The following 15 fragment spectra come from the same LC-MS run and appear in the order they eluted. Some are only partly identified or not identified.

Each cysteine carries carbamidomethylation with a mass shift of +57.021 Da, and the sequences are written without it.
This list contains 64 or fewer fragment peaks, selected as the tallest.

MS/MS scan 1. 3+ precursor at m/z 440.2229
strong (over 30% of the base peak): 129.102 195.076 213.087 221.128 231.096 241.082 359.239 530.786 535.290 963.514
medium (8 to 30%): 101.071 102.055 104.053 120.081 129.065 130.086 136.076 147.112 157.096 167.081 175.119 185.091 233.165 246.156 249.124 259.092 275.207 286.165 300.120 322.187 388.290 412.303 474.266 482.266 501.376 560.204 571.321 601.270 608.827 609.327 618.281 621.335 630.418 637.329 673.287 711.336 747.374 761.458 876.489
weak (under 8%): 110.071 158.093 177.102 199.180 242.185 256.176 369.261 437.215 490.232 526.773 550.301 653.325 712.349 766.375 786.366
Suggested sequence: EEPSDMEILKK
Certainty: 99%
Alternative assignments: none found
Mass error: -1.3 ppm
Peak annotations: {"102.055": "a1", "104.053": "imm. M", "129.102": "y1-H2O", "130.086": "y1-NH3", "147.112": "y1", "231.096": "a2", "241.082": "b2-H2O", "259.092": "b2", "275.207": "y2", "300.120": "int. PSD", "388.290": "y3", "482.266": "y8²⁺", "501.376": "y4", "530.786": "y9²⁺", "560.204": "int. PSDME", "630.418": "y5", "673.287": "int. PSDMEI", "761.458": "y6", "876.489": "y7", "963.514": "y8"}
Probable second peptide in the scan: TFLRDNPDLAR, 3+, precursor 439.90. Ions: y1 175.119, y2 246.156, b2 249.124, y3 359.239, y4 474.266, y5 571.321, b6 747.374

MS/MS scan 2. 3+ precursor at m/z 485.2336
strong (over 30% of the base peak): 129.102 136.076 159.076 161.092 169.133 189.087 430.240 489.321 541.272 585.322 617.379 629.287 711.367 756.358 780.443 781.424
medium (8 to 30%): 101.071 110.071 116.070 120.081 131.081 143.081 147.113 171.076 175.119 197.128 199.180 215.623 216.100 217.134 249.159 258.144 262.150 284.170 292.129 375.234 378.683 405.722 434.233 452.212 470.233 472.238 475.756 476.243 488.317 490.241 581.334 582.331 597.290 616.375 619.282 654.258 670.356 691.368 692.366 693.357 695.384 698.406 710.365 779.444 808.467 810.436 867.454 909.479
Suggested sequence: VPPFDAAHEAPM[+15.9949]R
Certainty: 90%
Alternative assignments: none found
Mass error: -2.1 ppm
Peak annotations: {"110.071": "imm. H", "120.081": "imm. F", "169.133": "a2", "175.119": "y1", "197.128": "b2", "378.683": "y6²⁺", "452.212": "y12³⁺", "490.241": "y4", "597.290": "y11-CH4SO²⁺", "619.282": "y5", "629.287": "y11²⁺", "756.358": "y6"}
Probable second peptide in the scan: STYQILSR, 2+, precursor 484.26. Ions: b2 189.087, y2 262.150, y3 375.234, y4 488.317, y5 616.375, y6 779.444

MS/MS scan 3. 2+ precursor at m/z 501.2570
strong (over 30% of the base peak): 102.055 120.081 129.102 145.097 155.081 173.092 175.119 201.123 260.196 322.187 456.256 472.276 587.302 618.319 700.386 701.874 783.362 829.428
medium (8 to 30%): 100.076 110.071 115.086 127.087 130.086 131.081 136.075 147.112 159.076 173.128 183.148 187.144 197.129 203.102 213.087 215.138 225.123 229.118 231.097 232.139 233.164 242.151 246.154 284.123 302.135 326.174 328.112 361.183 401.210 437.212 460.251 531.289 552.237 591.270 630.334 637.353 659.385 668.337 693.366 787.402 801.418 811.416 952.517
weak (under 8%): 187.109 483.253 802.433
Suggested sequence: ATELDPDLK
Certainty: 90%
Alternative assignments: none found
Mass error: -8.2 ppm
From protein: Two component response regulator transcriptional regulatory protein (RL4093, Q1MBV1)
Residues: 68-76
Peak annotations: {"102.055": "imm. E", "129.102": "y1-H2O", "130.086": "y1-NH3", "145.097": "a2", "147.112": "y1", "155.081": "b2-H2O", "173.092": "b2", "260.196": "y2", "284.123": "b3-H2O", "302.135": "b3", "328.112": "int. DPD", "472.276": "y4", "587.302": "y5", "700.386": "y6", "811.416": "y7-H2O", "829.428": "y7"}

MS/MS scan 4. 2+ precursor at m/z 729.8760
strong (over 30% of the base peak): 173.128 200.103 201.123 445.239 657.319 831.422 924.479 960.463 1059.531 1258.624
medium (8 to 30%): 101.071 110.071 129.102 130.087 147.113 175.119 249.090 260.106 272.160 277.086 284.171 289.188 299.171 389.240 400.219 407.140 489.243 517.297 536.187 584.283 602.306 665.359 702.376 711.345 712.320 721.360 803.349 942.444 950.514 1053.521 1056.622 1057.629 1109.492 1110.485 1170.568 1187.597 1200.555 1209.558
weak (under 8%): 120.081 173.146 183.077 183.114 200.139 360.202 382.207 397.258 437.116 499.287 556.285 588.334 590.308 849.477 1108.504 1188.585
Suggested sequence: TVAQVEENAGALEK
Certainty: 99%
Alternative assignments: none found
Mass error: +0.9 ppm
Peak annotations: {"101.071": "imm. Q", "129.102": "y1-H2O", "130.087": "y1-NH3", "147.113": "y1", "173.128": "a2", "183.114": "b2-H2O", "200.103": "int. AQ", "201.123": "b2", "272.160": "b3", "299.171": "int. VAQ", "382.207": "b4-H2O", "389.240": "y3", "400.219": "b4", "499.287": "b5", "517.297": "y5", "588.334": "y6", "702.376": "y7", "721.360": "prec-NH3²⁺", "831.422": "y8", "942.444": "b9", "960.463": "y9", "1059.531": "y10", "1170.568": "y11-NH3", "1187.597": "y11", "1258.624": "y12"}
Probable second peptide in the scan: VCM[+15.9949]EPGIPDPNSK, 2+, precursor 730.33. Ions: b2 260.106, b3 407.140, y4 445.239, b4 536.187, y6 657.319, y9 924.479, y10 1053.521, y11 1200.555

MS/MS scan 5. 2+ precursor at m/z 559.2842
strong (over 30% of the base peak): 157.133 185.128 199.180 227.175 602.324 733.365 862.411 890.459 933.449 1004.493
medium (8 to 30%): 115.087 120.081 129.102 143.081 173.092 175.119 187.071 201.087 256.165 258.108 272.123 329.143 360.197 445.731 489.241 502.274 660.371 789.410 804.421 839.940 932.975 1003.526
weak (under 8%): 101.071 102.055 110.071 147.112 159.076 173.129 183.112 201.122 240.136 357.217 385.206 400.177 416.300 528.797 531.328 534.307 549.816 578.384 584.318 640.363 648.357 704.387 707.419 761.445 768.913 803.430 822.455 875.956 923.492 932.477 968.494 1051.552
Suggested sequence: LAAEMLENAR
Certainty: 99%
Alternative assignments: none found
Mass error: -5.3 ppm
Peak annotations: {"102.055": "imm. E", "115.087": "int. AA-CO", "143.081": "int. AA", "157.133": "a2", "173.092": "int. AE-CO", "175.119": "y1", "185.128": "b2", "201.087": "int. AE", "256.165": "b3", "272.123": "int. AAE", "360.197": "y3", "385.206": "b4", "489.241": "y4", "584.318": "y5-H2O", "602.324": "y5", "733.365": "y6", "862.411": "y7", "933.449": "y8"}

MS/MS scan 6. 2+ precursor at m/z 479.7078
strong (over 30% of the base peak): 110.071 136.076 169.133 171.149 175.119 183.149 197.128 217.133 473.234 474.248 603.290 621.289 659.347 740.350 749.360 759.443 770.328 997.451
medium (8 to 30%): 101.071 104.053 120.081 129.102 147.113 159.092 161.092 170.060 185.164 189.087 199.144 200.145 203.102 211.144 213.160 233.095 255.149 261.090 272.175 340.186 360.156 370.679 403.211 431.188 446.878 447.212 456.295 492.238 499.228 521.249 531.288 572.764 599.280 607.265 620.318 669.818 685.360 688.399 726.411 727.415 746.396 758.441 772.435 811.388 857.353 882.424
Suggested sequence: TSYDWMR
Certainty: 90%
Alternative assignments: none found
Mass error: -0.4 ppm
Peak annotations: {"104.053": "imm. M", "136.076": "imm. Y", "159.092": "imm. W", "161.092": "a2", "175.119": "y1", "189.087": "b2", "492.238": "y3", "607.265": "y4", "770.328": "y5", "857.353": "y6"}
Probable second peptide in the scan: VPPFDAAHEAPMR, 3+, precursor 479.90. Ions: b2 197.128, y3 403.211, y4 474.248, y5 603.290, y6 740.350, y7 811.388, y8 882.424, y9 997.451

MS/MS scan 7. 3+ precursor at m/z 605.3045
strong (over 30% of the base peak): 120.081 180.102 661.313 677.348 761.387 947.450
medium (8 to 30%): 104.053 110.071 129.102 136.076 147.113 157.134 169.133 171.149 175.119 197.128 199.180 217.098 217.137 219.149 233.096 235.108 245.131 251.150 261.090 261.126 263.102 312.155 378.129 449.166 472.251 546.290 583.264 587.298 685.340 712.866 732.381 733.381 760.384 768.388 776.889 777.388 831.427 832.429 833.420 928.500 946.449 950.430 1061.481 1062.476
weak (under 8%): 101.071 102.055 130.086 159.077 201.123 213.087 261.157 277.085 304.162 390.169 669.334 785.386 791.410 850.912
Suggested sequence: IM[+15.9949]EAPVDNPVKENWR
Certainty: 99%
Alternative assignments: none found
Mass error: +4.8 ppm
Peak annotations: {"102.055": "imm. E", "104.053": "imm. M", "175.119": "y1", "197.128": "b2-CH4SO", "261.126": "b2", "312.155": "int. PVD", "390.169": "b3", "677.348": "y11²⁺", "712.866": "y12²⁺", "732.381": "y5", "768.388": "y13-H2O²⁺", "777.388": "y13²⁺", "850.912": "y14²⁺", "928.500": "y7"}
Probable second peptide in the scan: FDDAVDELER, 2+, precursor 604.77. Ions: b2 263.102, y2 304.162, b3 378.129, b4 449.166, y4 546.290, y5 661.313, y6 760.384, y8 946.449

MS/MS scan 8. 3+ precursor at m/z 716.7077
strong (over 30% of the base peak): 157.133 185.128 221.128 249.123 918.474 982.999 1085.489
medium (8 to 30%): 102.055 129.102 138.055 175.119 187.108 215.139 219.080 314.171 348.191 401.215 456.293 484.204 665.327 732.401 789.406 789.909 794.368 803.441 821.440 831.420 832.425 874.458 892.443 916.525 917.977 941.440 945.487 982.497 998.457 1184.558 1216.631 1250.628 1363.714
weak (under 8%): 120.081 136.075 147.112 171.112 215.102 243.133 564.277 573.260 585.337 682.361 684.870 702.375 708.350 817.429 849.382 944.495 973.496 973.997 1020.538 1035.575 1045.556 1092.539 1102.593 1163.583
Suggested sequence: ALESGIDVITEKPMTTSVEK
Certainty: 90%
Alternative assignments: none found
Mass error: -0.9 ppm
Peak annotations: {"102.055": "imm. E", "129.102": "y1-H2O", "147.112": "y1", "157.133": "a2", "185.128": "b2", "314.171": "b3", "682.361": "y12²⁺", "789.406": "y14²⁺", "789.909": "y14²⁺ M+1", "874.458": "y16²⁺", "892.443": "y8", "917.977": "y17²⁺", "918.474": "y17²⁺ M+1", "973.496": "y18-H2O²⁺", "973.997": "y18-H2O²⁺ M+1", "982.497": "y18²⁺", "982.999": "y18²⁺ M+1", "1020.538": "y9", "1250.628": "y11", "1363.714": "y12"}
Probable second peptide in the scan: TFVSGFETYPER, 2+, precursor 716.84. Ions: y1 175.119, b2 249.123, b3 348.191, y3 401.215, y4 564.277, y5 665.327, y6 794.368, y7 941.440, y8 998.457, y9 1085.489, y10 1184.558

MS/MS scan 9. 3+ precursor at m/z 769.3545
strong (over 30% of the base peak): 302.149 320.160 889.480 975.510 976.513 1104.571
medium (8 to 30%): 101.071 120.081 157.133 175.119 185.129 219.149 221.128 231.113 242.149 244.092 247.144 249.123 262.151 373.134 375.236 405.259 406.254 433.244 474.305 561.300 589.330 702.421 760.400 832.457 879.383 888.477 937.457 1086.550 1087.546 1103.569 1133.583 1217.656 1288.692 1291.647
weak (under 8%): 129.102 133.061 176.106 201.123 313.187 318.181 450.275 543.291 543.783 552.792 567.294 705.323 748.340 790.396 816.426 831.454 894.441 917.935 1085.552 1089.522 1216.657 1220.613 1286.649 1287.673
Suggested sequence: DQEVIDAANEHGVAM[+15.9949]VFTGMR
Certainty: 50%
Alternative assignments: DQEVIDAANEHGVAMVFTGM[+15.9949]R, 10%
The doubt is over which residue is modified.
Peak annotations (top candidate): {"101.071": "imm. Q", "120.081": "imm. F", "175.119": "y1", "244.092": "b2", "373.134": "b3", "917.935": "y17²⁺"}
Probable second peptide in the scan: FTALQSGEIDVLSR, 2+, precursor 768.41. Ions: b2 249.123, y2 262.151, b3 320.160, y3 375.236, b4 433.244, y4 474.305, b5 561.300, y5 589.330, y7 831.454, y8 888.477, y9 975.510, y10 1103.569, y11 1216.657

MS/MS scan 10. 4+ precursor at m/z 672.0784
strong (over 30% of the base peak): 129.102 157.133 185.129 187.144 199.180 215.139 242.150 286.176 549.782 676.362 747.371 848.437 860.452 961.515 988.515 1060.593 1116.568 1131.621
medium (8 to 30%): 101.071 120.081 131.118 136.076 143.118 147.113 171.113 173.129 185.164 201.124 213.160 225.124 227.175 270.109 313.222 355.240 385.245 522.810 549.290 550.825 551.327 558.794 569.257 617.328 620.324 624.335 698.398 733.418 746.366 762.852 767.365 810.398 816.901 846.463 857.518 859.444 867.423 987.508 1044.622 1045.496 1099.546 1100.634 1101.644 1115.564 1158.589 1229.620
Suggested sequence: LQPGDIADAATVTDDQIHEAFDKSK
Certainty: 90%
Alternative assignments: none found
Mass error: -3.1 ppm
Peak annotations: {"101.071": "imm. Q", "120.081": "imm. F", "129.102": "y1-H2O", "147.113": "y1", "225.124": "b2-NH3", "242.150": "b2", "624.335": "b6", "767.365": "y13²⁺", "810.398": "b8", "816.901": "y14²⁺", "867.423": "y15²⁺"}

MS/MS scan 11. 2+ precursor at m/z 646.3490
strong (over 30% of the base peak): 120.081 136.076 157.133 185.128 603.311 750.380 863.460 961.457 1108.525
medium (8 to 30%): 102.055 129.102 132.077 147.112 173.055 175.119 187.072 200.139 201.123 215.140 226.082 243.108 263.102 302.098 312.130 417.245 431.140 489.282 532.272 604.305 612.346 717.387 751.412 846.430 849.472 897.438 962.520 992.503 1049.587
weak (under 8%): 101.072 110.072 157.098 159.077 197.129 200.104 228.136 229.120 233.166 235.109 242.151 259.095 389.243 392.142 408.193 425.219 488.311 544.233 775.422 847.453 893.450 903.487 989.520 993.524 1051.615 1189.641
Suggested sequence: NQSLVFDVLEK
Certainty: 99%
Alternative assignments: none found
Mass error: +1.1 ppm
Peak annotations: {"101.072": "imm. Q", "102.055": "imm. E", "120.081": "imm. F", "129.102": "y1-H2O", "147.112": "y1", "226.082": "b2-NH3", "243.108": "b2", "312.130": "b3-H2O", "389.243": "y3", "425.219": "b4-H2O", "488.311": "y4", "849.472": "y7", "1049.587": "y9"}
Probable second peptide in the scan: DGEELFADIER, 2+, precursor 647.30. Ions: b2 173.055, y1 175.119, b3 302.098, y3 417.245, b4 431.140, y4 532.272, y5 603.311, y6 750.380, y7 863.460, y8 992.503

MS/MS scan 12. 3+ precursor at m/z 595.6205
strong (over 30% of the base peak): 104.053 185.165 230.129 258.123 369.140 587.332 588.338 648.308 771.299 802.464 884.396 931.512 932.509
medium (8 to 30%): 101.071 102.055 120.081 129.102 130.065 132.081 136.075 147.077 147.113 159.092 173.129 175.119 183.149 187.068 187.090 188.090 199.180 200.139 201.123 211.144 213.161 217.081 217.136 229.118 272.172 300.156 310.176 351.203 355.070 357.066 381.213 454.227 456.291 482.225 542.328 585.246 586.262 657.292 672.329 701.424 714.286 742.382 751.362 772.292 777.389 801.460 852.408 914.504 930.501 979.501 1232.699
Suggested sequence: VIQDFMAQTGDVEFGK
Certainty: 90%
Alternative assignments: none found
Mass error: -3.0 ppm
Peak annotations: {"101.071": "imm. Q", "102.055": "imm. E", "104.053": "imm. M", "120.081": "imm. F", "129.102": "y1-H2O", "147.113": "y1", "185.165": "a2", "213.161": "b2", "351.203": "y3", "482.225": "y9-NH3²⁺", "751.362": "y7", "852.408": "y8"}

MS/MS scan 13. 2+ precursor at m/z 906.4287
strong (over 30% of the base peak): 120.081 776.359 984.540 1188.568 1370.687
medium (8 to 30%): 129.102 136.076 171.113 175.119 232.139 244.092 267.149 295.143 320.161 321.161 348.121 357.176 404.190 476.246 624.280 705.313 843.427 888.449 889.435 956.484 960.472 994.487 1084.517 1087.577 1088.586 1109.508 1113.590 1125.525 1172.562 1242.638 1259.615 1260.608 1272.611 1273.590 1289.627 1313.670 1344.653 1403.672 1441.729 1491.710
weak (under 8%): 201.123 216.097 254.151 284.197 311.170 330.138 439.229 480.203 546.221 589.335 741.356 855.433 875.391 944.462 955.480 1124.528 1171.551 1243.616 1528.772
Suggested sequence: FFNNTPMAIASVDGDGR
Certainty: 90%
Alternative assignments: none found
Mass error: +6.6 ppm
Peak annotations: {"120.081": "imm. F", "175.119": "y1", "216.097": "int. NT", "232.139": "y2", "267.149": "a2", "295.143": "b2", "330.138": "y3-NH3", "404.190": "y4", "624.280": "b5", "705.313": "y7", "776.359": "y8", "889.435": "y9", "960.472": "y10", "1171.551": "y12-NH3", "1188.568": "y12", "1272.611": "y13-NH3", "1289.627": "y13", "1403.672": "y14"}
Probable second peptide in the scan: GILSAGAEEPNALIDVSR, 2+, precursor 906.48. Ions: b2 171.113, b3 284.197, y4 476.246, y5 589.335, y10 1113.590, y11 1242.638, y12 1313.670, y13 1370.687, y14 1441.729

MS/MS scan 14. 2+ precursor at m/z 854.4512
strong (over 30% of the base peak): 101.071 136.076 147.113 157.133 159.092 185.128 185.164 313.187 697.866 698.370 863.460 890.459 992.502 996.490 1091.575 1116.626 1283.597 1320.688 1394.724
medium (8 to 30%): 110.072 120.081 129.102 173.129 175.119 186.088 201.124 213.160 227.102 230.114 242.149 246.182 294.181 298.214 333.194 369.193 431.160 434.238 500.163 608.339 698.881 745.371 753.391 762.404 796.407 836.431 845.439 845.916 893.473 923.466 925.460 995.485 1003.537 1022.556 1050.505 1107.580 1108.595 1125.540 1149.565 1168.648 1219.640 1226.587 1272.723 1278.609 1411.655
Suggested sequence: SGYQGVLLGDSIEITR
Certainty: 45%
Alternative assignments: SGYQGVLIGDSIEITR, 20%; SGYQGVLIGDSLEITR, 20%
Mass alone cannot separate the I and L versions.
Peak annotations (top candidate): {"101.071": "imm. Q", "136.076": "imm. Y", "175.119": "y1", "608.339": "y11²⁺", "845.439": "prec-H2O²⁺", "890.459": "y8", "1003.537": "y9", "1116.626": "y10", "1272.723": "y12"}
Probable second peptide in the scan: ISWTQVETGSAITWK, 2+, precursor 853.94. Ions: y1 147.113, b2 201.124, y2 333.194, y3 434.238, y8 863.460, y9 992.502, y10 1091.575, y11 1219.640, y12 1320.688

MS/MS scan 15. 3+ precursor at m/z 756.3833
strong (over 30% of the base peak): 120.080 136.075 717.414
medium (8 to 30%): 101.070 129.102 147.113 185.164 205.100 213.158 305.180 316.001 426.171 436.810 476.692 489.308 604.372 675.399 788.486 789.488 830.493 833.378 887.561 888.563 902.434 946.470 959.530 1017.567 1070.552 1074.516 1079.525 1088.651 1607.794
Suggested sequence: TMATGEIELYAQEIEVLSAAK
Certainty: 90%
Alternative assignments: none found
Mass error: -5.4 ppm
Peak annotations: {"101.070": "imm. Q", "129.102": "y1-H2O", "136.075": "imm. Y", "147.113": "y1", "205.100": "a2", "489.308": "y5", "717.414": "y7", "830.493": "y8", "833.378": "b8", "946.470": "b9", "959.530": "y9", "1070.552": "y10-NH3"}
Probable second peptide in the scan: QADGAVLATYGETVVLATVVSAK, 3+, precursor 755.08. Ions: y3 305.180, y7 675.399, y8 788.486, y9 887.561

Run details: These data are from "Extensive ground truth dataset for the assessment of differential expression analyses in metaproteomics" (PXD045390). Digestion of the proteins employed trypsin. Spectra were recorded on Orbitrap Exploris 480 using HCD fragmentation.